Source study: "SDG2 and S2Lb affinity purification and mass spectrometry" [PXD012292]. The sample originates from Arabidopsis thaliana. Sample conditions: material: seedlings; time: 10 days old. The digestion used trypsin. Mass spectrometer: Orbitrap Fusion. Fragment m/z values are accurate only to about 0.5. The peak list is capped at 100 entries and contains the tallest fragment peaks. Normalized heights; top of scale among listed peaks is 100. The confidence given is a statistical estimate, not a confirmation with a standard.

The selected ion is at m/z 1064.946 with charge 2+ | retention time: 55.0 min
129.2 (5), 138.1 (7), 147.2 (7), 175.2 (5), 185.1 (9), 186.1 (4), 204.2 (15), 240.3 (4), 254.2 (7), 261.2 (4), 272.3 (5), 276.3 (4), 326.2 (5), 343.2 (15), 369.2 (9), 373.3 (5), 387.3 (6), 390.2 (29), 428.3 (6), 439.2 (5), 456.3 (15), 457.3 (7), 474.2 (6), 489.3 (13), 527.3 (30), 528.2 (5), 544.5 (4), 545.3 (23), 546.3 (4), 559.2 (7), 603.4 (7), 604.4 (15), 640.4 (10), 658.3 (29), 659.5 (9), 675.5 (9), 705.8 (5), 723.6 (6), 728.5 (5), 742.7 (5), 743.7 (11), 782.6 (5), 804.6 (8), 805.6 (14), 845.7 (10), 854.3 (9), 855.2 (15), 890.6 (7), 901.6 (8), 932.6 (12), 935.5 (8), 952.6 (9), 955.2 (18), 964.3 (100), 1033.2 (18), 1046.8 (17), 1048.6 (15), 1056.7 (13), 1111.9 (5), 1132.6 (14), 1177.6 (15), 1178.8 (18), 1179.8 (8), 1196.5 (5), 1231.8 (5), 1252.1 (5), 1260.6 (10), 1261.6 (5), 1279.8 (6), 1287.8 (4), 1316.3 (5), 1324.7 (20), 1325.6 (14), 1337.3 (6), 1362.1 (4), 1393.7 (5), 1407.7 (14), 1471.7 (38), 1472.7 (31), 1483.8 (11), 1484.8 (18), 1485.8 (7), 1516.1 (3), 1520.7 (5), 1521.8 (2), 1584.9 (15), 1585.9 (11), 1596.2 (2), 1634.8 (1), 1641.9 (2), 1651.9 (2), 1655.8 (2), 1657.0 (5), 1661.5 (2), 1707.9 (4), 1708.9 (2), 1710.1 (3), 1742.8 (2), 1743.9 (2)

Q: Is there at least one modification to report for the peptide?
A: Yes, oxidation on M9.

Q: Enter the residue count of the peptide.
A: The peptide has 19 residues.

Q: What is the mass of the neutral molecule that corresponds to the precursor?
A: Evaluating 2 × (m/z − 1.00728) gives 2127.877 Da.

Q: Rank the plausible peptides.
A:
1. SDPSSAIFM[+15.9949]EDEEADVNEK (high, 99%)

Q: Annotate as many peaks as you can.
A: y1-H2O at 129.2; y1 at 147.2; a2 at 175.2; b2-H2O at 185.1; a3 at 272.3; y2 at 276.3; b4-H2O at 369.2; y3-NH3 at 373.3; b4 at 387.3; y3 at 390.2; b5-H2O at 456.3; b5 at 474.2; y4 at 489.3; b6-H2O at 527.3; b6-H2O iso1 at 528.2; b6 at 545.3; b6 iso1 at 546.3; y5 at 604.4; b7-H2O at 640.4; b7 at 658.3; b7 iso1 at 659.5; y6 at 675.5; y7 at 804.6; b8 at 805.6; b9 at 952.6; y17-H2O++ at 955.2; y17++ at 964.3; y9 at 1048.6; y10 at 1177.6; b11 at 1196.5; y11 at 1324.7; y12 at 1471.7; y12 iso1 at 1472.7; y13 at 1584.9; y13 iso1 at 1585.9; y14 at 1655.8; y15 at 1742.8; y15 iso1 at 1743.9

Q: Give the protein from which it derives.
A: Tyrosine--tRNA ligase 2, cytoplasmic (At1g28350, F4HWL4), residues 627 to 645 (other genes whose proteins hold it: 3).